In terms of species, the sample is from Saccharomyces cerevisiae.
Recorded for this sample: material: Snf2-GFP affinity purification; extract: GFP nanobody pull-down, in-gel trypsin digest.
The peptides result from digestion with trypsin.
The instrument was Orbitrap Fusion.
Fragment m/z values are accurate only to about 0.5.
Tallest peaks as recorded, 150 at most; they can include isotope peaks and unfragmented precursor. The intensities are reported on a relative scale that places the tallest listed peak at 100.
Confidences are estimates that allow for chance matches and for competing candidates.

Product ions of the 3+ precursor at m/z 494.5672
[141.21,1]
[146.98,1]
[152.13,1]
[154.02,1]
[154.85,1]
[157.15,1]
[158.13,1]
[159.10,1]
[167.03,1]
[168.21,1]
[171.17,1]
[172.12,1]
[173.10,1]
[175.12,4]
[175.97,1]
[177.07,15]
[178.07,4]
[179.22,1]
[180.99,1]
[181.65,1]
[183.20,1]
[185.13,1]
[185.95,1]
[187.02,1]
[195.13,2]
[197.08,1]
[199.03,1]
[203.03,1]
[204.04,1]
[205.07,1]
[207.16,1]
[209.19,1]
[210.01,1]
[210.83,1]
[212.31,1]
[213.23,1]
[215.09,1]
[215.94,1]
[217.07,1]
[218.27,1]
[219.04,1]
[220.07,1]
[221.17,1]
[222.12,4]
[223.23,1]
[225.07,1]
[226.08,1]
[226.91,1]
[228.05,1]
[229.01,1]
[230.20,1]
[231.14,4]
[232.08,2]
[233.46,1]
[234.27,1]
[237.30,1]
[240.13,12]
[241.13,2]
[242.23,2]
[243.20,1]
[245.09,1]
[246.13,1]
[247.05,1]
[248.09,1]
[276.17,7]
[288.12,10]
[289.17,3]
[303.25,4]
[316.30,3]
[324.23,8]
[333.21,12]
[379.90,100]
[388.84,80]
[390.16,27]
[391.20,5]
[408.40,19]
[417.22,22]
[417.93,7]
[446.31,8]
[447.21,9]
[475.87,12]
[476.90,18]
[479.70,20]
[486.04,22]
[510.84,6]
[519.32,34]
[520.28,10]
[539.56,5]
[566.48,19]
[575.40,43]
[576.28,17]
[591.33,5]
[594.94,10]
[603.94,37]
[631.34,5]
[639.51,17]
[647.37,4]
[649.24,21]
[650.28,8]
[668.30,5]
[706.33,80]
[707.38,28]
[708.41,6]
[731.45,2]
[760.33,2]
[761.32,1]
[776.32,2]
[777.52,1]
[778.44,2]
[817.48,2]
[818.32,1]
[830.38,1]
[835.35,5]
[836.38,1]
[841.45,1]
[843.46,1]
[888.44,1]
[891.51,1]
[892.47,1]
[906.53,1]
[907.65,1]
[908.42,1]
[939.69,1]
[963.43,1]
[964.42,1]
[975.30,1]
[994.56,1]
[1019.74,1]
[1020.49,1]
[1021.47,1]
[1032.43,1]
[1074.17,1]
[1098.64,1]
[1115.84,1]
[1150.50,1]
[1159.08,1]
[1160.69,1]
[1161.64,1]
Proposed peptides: {"(cam)-FKEEDEKESQR": 0.65}
Measured neutral mass: 1480.680 Da
Peak labels: 379.90: y6-H2O++, 388.84: y6++, 706.33: b5+, 575.40: y9++, 519.32: y4+, 707.38: b5+ isotope, 390.16: y3+, 566.48: y9-H2O++, 639.51: y10++, 177.07: a1+, 333.21: b2+, 520.28: y4+ isotope, 324.23: y5++, 446.31: y7++, 510.84: y8++, 835.35: b6+, 391.20: y3+ isotope, 591.33: b4+, 647.37: y5+, 303.25: y2+, 175.12: y1+, 776.32: y6+, 817.48: b6-H2O+, 818.32: b6-H2O+ isotope, 777.52: y6+ isotope, 836.38: b6+ isotope